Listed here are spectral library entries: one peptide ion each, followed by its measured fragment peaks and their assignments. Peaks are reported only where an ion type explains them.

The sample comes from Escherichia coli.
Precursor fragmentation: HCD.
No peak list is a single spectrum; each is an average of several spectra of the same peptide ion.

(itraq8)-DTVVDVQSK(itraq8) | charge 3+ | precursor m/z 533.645
```text
- m/z 101.072: 25 [imm. Q]
- m/z 269.680: 5 [y2(2+)]
- m/z 305.211: 33 [whole tag]
- m/z 324.703: 20 [y3-H2O(2+)]
- m/z 374.235: 11 [y4-H2O(2+)]
- m/z 392.246: 4 [a1]
- m/z 420.239: 65 [b1]
- m/z 451.318: 61 [y1]
- m/z 493.293: 7 [a2]
- m/z 503.277: 33 [b2-H2O]
- m/z 521.288: 74 [b2]
- m/z 538.351: 75 [y2]
- m/z 592.362: 17 [a3]
- m/z 602.346: 16 [b3-H2O]
- m/z 620.357: 93 [b3]
- m/z 648.397: 8 [y3-H2O]
- m/z 649.385: 27 [y3-NH3]
- m/z 666.413: 19 [y3]
- m/z 719.427: 18 [b4]
- m/z 834.454: 100 [b5]
- m/z 880.506: 5 [y5]
- m/z 933.516: 6 [b6]
```
Estimated probability: 99%

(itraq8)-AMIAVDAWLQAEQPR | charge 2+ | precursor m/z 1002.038
```text
- m/z 101.072: 12 [imm. Q]
- m/z 102.056: 6 [imm. E]
- m/z 104.054: 7 [imm. M]
- m/z 158.093: 6 [y1-NH3]
- m/z 159.093: 38 [imm. W]
- m/z 175.121: 25 [y1]
- m/z 200.106: 4 [QA internal]
- m/z 226.121: 5 [QP internal]
- m/z 242.153: 5 [LQ internal]
- m/z 255.148: 14 [y2-NH3]
- m/z 272.174: 24 [y2]
- m/z 286.144: 4 [AVD internal]
- m/z 305.213: 20 [whole tag]
- m/z 329.150: 5 [QAE internal]
- m/z 348.254: 11 [a1]
- m/z 376.250: 100 [b1]
- m/z 400.234: 17 [y3]
- m/z 428.238: 6 [WLQ internal]
- m/z 479.298: 17 [a2]
- m/z 507.292: 58 [b2]
- m/z 529.281: 5 [y4]
- m/z 592.384: 11 [a3]
- m/z 600.320: 7 [y5]
- m/z 620.378: 28 [b3]
- m/z 691.415: 23 [b4]
- m/z 728.377: 9 [y6]
- m/z 790.487: 7 [b5]
- m/z 841.465: 11 [y7]
- m/z 905.513: 14 [b6]
- m/z 976.549: 12 [b7]
- m/z 1027.546: 11 [y8]
- m/z 1098.579: 43 [y9]
- m/z 1162.626: 6 [b8]
- m/z 1213.609: 19 [y10]
- m/z 1312.678: 14 [y11]
- m/z 1313.683: 15 [y11 isotope]
- m/z 1383.718: 32 [y12]
- m/z 1496.794: 17 [y13]
- m/z 1497.803: 18 [y13 isotope]
- m/z 1627.853: 21 [y14]
- m/z 1628.848: 25 [y14 isotope]
```
Estimated probability: 99%

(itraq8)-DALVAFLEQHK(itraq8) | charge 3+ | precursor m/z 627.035
```text
- m/z 101.072: 22 [imm. Q]
- m/z 102.056: 14 [imm. E]
- m/z 110.072: 100 [imm. H]
- m/z 171.114: 4 [VA internal]
- m/z 191.119: 5 [AF-CO internal]
- m/z 215.141: 5 [LE-CO internal]
- m/z 219.114: 7 [AF internal]
- m/z 233.166: 8 [FL-CO internal]
- m/z 243.135: 6 [LE internal]
- m/z 261.161: 6 [FL internal]
- m/z 294.693: 33 [y2(2+)]
- m/z 305.212: 21 [whole tag]
- m/z 350.210: 19 [y3-NH3(2+)]
- m/z 392.242: 4 [a1]
- m/z 414.238: 6 [y4-H2O(2+)]
- m/z 420.240: 45 [b1]
- m/z 423.245: 4 [y4(2+)]
- m/z 451.318: 78 [y1]
- m/z 463.282: 6 [a2]
- m/z 491.277: 46 [b2]
- m/z 576.368: 13 [a3]
- m/z 604.362: 83 [b3]
- m/z 675.434: 6 [a4]
- m/z 698.428: 5 [y3-H2O]
- m/z 699.414: 13 [y3-NH3]
- m/z 703.432: 52 [b4]
- m/z 716.440: 6 [y3]
- m/z 774.469: 72 [b5]
- m/z 827.466: 5 [y4-H2O]
- m/z 845.481: 13 [y4]
- m/z 893.539: 7 [a6]
- m/z 921.538: 31 [b6]
- m/z 958.569: 8 [y5]
- m/z 1034.618: 7 [b7]
- m/z 1163.664: 6 [b8]
- m/z 1176.667: 5 [y7]
```
Estimated probability: 99%